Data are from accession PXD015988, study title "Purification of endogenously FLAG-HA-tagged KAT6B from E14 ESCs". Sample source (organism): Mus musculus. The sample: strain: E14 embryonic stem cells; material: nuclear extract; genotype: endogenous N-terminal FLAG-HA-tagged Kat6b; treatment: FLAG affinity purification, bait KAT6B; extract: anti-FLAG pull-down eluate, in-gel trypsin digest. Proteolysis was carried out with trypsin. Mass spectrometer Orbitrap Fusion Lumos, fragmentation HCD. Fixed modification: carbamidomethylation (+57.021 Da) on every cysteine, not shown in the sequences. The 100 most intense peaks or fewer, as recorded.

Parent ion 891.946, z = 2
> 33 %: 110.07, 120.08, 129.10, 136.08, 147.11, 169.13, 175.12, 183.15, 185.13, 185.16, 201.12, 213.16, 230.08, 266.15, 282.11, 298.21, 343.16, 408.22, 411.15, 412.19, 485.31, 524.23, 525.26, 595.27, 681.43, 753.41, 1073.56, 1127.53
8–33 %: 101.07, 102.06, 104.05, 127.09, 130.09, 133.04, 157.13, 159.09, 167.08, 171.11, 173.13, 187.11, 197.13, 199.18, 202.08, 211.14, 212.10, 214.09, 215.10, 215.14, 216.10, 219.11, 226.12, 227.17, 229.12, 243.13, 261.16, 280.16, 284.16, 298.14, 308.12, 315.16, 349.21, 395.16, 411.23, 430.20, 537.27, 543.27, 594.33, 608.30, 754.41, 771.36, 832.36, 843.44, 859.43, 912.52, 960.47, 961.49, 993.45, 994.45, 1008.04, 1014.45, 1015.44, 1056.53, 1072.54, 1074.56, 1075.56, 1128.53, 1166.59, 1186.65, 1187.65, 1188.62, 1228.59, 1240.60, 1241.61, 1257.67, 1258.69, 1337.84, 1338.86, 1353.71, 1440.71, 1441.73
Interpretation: NDISLILNEYAEFNK
Confidence: almost certain, 99%
Mods: none
Chemical formula: C80H123N19O27
Calculated mass: 1781.8836 Da
Intensity explained: 37%
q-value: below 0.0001
From protein: Protein TASOR 2 (Tasor2, Q5DTT3)
Observed mass: 1781.877 Da
Peaks accounted for: [(147.11, "y1+ +K"), (261.16, "y2+ +N"), (408.22, "y3+ +F"), (537.27, "y4+ +E"), (608.30, "y5+ +A"), (771.36, "y6+ +Y"), (1014.45, "y8+ +NE"), (1127.53, "y9+ +L"), (1240.60, "y10+ +I"), (1353.71, "y11+ +L"), (1440.71, "y12+ +S"), (230.08, "b2+ +ND"), (343.16, "b3+ +I"), (430.20, "b4+ +S"), (543.27, "b5+ +L"), (129.10, "y1-H2O+"), (130.09, "y1-NH3+"), (412.19, "b4-H2O+"), (525.26, "b5-H2O+"), (1228.59, "b11-H2O+"), (202.08, "a2+"), (315.16, "a3+"), (102.06, "imm E"), (120.08, "imm F"), (136.08, "imm Y"), (1128.53, "y9+ isotope"), (1241.61, "y10+ isotope")]